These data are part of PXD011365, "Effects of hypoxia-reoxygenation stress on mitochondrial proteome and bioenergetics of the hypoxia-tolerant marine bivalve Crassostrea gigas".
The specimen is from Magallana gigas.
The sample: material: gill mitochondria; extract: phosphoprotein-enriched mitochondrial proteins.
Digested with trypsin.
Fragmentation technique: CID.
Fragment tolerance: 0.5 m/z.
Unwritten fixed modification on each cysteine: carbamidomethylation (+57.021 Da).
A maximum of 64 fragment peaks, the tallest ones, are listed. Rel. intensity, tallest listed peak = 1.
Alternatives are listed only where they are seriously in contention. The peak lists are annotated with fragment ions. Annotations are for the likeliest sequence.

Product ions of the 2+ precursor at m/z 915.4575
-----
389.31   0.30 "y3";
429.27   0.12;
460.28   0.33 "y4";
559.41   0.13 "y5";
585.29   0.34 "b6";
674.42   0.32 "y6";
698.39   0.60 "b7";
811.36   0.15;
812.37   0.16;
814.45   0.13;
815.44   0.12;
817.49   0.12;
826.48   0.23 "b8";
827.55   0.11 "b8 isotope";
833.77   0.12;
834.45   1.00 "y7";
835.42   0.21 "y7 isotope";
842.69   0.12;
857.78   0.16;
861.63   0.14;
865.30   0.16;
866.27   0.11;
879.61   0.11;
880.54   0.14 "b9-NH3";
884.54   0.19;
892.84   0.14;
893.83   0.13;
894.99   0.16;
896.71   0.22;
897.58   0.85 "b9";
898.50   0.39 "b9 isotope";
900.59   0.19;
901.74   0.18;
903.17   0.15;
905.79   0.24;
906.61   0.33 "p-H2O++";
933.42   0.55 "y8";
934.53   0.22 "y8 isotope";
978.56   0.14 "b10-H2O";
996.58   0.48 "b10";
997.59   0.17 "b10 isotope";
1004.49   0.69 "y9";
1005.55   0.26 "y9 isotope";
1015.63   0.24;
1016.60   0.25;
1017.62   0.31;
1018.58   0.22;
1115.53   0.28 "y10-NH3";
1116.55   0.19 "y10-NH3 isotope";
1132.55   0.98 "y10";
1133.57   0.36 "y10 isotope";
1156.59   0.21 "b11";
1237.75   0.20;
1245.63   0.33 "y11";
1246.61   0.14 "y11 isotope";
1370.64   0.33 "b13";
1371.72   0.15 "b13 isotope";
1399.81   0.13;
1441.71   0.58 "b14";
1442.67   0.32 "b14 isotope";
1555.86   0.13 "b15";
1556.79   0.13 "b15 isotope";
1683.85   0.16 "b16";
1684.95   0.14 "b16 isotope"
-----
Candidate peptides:
#1 GADLDLIQAVCDVANQK - secure
Precursor error: +0.8 ppm
Explained intensity: 72%
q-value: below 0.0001
Measured neutral mass: 1828.900 Da
Stretches of unproven order: G1-L6